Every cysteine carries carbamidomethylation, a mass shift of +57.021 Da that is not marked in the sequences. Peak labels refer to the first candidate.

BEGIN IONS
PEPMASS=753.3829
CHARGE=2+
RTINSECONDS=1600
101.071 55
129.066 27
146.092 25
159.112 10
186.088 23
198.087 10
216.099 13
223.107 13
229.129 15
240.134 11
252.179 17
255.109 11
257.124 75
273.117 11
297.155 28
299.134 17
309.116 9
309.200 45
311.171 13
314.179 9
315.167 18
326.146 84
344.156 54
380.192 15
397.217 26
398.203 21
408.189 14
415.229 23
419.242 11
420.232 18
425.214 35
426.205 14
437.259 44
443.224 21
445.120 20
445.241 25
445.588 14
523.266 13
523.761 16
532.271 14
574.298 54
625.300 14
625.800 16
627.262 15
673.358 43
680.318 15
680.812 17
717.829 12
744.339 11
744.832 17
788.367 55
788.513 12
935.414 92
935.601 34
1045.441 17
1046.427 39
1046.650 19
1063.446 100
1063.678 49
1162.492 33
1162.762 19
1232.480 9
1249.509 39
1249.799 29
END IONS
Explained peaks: 252.179 y2; 309.200 y3; 437.259 y4; 532.271 y9(2+); 129.066 b2; 257.124 b3; 344.156 b4; 443.224 b5; 419.242 y4-H2O; 420.232 y4-NH3; 523.266 y9-H2O(2+); 523.761 y9-NH3(2+); 326.146 b4-H2O; 425.214 b5-H2O; 101.071 a2; 229.129 a3; 415.229 a5; 255.109 int. GQS-H2O; 273.117 int. GQS; 297.155 int. QSV-H2O; 315.167 int. QSV
Proposed peptide: AGQSVQFDVHQGPK[+8.0142] (confidence 99%)
PTMs: a heavy SILAC label on K14; Elemental formula: C59[13C]6H100N18[15N]2O21; Calculated mass: 1504.7514 Da; Share of listed intensity explained: 37%; Cleavages seen: 7 of 13; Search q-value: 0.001; Protein's organism: Escherichia coli; Neutral mass: 1504.751 Da; Residues the ladder does not order: A1-G2, Q6-H10, P13-K14

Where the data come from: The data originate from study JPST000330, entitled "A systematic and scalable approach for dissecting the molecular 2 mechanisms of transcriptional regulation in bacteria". The sample derives from Escherichia coli. The study combines massively parallel reporter assays, DNA affinity chromatography with SILAC mass spectrometry, and information-theoretic modelling to dissect bacterial promoters in Escherichia coli. Promoter DNA regions, such as those of dgoR and purT, are used as baits to identify the transcription factors that bind them, with scrambled DNA as a control. Enzyme used for proteolysis: trypsin. Instrument: LTQ Orbitrap Elite (fragmentation by HCD).